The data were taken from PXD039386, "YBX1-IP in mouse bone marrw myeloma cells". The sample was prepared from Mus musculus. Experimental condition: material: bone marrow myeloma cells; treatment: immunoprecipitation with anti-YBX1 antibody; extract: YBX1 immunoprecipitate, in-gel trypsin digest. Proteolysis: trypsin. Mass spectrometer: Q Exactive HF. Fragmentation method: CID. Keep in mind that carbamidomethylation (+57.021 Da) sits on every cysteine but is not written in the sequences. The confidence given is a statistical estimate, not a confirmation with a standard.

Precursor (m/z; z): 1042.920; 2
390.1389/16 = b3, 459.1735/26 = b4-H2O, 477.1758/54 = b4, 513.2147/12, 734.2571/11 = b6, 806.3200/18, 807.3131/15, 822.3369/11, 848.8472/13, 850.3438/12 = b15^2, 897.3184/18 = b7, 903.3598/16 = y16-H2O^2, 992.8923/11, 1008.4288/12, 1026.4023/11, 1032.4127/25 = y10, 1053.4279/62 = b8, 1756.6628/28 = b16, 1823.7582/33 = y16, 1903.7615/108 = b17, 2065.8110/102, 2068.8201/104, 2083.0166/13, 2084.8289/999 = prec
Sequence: TCQSPCYRPSCGTGSGFY
Reliability: high, 99%
Mods: only the fixed ones
Explained intensity: 81%
Bonds covered: 9 of 17
Neutral mass: 2083.825 Da